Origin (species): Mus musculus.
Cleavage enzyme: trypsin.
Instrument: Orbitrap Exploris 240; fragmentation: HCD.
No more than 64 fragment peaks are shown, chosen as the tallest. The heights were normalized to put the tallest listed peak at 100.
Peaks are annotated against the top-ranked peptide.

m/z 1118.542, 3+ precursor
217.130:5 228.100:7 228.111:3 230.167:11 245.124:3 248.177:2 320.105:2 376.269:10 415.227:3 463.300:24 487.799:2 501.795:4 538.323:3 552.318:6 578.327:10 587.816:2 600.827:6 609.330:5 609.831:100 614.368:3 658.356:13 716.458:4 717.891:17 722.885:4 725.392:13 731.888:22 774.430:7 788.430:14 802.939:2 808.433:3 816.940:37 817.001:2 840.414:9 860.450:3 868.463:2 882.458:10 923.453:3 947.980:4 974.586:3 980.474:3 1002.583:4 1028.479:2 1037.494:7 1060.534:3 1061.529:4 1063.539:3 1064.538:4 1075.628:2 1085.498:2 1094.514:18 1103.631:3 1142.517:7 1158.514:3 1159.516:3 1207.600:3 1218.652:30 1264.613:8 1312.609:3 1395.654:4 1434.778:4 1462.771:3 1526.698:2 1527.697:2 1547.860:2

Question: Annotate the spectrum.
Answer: 376.269 y1, 463.300 y2, 578.327 y3, 725.392 y4, 840.414 y5, 1028.479 y7, 1085.498 y8, 1142.517 y9, 1312.609 y11, 716.458 b2, 1002.583 b5, 501.795 b5++, 1103.631 b6, 552.318 b6++, 1218.652 b7, 609.831 b7++, 658.356 b8++, 1462.771 b9, 731.888 b9++, 788.430 b10++, 816.940 b11++, 882.458 b12++, 947.980 b13++, 1395.654 y12-CH4SO, 1526.698 y13-CH4SO, 600.827 b7-H2O++, 722.885 b9-H2O++, 808.433 b11-NH3++, 974.586 a5, 1075.628 a6, 1434.778 a9, 217.130 int. PF-CO, 245.124 int. PF, 320.105 int. GMM, 415.227 int. PFLG, 230.167 cleaved tag, 1527.697 y13-CH4SO iso1

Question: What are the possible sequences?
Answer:
1. (+229.16)-EK(+229.16)TGQTDPFLGMMM(+15.99)GLGGGMDFDSK(+229.16) - 95%

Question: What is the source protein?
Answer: NAD-dependent protein deacetylase sirtuin-2 (Sirt2, Q8VDQ8), residues 288 to 312.

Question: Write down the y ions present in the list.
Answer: y1, y2, y3, y4, y5, y7, y8, y9 and y11.

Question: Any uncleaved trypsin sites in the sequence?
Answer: 1: after K2.